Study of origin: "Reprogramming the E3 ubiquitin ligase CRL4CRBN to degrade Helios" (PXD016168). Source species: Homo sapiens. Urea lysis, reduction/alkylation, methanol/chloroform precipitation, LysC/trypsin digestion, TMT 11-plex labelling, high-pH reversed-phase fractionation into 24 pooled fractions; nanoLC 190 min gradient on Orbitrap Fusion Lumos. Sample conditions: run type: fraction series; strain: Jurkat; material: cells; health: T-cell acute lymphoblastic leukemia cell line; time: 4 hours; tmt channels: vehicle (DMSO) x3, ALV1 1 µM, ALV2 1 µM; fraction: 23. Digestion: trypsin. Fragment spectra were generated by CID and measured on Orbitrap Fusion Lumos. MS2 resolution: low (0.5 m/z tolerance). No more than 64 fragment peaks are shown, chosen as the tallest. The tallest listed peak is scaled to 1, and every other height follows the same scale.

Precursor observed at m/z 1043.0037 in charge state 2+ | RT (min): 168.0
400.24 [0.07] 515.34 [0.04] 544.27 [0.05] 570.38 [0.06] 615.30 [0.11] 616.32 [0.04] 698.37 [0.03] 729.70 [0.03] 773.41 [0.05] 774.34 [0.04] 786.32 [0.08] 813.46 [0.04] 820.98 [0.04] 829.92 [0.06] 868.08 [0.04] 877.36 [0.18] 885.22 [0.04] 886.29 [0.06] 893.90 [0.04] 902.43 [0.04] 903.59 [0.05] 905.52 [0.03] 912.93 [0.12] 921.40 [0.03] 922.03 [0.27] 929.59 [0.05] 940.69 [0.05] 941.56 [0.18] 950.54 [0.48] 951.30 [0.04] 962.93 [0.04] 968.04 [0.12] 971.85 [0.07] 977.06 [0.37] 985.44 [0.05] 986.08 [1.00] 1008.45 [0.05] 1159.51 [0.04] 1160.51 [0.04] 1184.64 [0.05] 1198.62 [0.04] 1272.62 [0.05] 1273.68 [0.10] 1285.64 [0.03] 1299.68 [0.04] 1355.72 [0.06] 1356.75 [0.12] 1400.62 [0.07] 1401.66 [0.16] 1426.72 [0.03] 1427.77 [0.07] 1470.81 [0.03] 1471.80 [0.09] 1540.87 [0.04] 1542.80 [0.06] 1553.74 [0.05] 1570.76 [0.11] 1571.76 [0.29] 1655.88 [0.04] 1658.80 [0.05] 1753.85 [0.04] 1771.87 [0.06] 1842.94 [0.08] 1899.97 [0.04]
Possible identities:
1. DDAELAGTEEQLQGLSLAGAP [fairly confident, 90%]
PTMs: none; Elemental formula: C87H141N23O36; Calculated monoisotopic mass: 2083.9910 Da; Precursor error: +0.9 ppm; Protein: SAM and SH3 domain-containing protein 3 (SASH3, O75995); Position in protein: 360-380; Measured neutral mass: 2083.993 Da
Fragment annotation: 515.34 (y6); 813.46 (y9); 1470.81 (y15); 544.27 (b5); 615.30 (b6); 773.41 (b8); 902.43 (b9); 1159.51 (b11); 1272.62 (b12); 1400.62 (b13); 1570.76 (b15); 1553.74 (b15-NH3); 1753.85 (b17-NH3); 1542.80 (a15); 616.32 (b6 iso1)